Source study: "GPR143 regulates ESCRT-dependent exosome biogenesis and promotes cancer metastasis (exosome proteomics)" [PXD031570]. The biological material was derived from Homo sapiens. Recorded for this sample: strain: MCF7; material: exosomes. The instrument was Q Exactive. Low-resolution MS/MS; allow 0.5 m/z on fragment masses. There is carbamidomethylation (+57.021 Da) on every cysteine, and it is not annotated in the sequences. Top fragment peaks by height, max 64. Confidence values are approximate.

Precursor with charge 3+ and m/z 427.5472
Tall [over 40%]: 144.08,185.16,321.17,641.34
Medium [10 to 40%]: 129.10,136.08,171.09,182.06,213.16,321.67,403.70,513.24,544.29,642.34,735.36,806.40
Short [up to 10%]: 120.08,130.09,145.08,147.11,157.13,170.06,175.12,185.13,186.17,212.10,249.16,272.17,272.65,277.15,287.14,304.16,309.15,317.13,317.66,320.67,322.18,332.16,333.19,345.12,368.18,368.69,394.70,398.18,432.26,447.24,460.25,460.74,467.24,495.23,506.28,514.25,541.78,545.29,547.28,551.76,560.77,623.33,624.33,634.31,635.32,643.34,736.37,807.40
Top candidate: none found
Observed mass: 1279.620 Da